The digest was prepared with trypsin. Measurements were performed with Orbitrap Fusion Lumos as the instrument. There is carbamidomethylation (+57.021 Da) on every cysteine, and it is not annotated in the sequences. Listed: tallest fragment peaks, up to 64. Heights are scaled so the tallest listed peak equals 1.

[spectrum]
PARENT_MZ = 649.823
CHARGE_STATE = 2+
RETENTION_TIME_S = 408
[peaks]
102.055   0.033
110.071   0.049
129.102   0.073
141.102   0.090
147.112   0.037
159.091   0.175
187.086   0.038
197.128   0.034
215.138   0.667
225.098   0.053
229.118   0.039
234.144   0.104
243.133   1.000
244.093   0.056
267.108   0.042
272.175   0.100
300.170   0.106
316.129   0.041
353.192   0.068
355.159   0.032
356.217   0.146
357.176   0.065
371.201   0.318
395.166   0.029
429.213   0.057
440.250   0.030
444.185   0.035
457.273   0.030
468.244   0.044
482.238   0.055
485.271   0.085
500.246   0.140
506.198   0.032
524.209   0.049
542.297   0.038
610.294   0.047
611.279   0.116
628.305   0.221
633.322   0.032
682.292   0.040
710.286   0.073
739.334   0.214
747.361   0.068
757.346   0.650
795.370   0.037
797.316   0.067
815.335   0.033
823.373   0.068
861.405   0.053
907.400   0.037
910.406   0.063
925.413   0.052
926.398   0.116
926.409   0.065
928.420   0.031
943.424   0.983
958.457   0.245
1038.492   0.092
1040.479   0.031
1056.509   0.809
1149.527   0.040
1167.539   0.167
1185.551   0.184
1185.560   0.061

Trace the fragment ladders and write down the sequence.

The precursor is at m/z 649.823, its charge is 2+, and its neutral mass is 1297.631 Da.

We read the y series from the C-terminus, starting from water plus a proton (19.018):
y1 147.112: +128.094 = K
y2 234.144: +87.032 = S
y3 371.201: +137.057 = H
y4 500.246: +129.045 = E
y5 628.305: +128.059 = Q
y6 757.346: +129.041 = E
y7 943.424: +186.078 = W
y8 1056.509: +113.085 = L/I
y9 1185.551: +129.042 = E
Final y -> MH+: 113.09 = L/I

b series (read from the N-terminus; start 1.007, a proton):
b2 243.133: +242.126 = possibly E + L/I, or K + N (order not shown)
b3 356.217: +113.084 = L/I
b4 542.297: +186.080 = W

Matched to IELWEQEHSK, 1297.630 Da calc. The ladders do not distinguish L from I.

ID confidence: firm
Matched peaks:
  147.112 y1
  234.144 y2
  371.201 y3
  500.246 y4
  628.305 y5
  757.346 y6
  943.424 y7
  1056.509 y8
  1185.551 y9
  243.133 b2
  356.217 b3
  542.297 b4
  129.102 y1-H2O
  353.192 y3-H2O
  482.238 y4-H2O
  610.294 y5-H2O
  611.279 y5-NH3
  739.334 y6-H2O
  925.413 y7-H2O
  926.398 y7-NH3
  1038.492 y8-H2O
  1167.539 y9-H2O
  215.138 a2
  225.098 HS internal
  267.108 EH internal
  272.175 LW-CO internal
  300.170 LW internal
  316.129 WE internal
  395.166 QEH internal
  429.213 ELW internal
  444.185 WEQ internal
  524.209 EQEH internal
  102.055 E immonium
  110.071 H immonium
  159.091 W immonium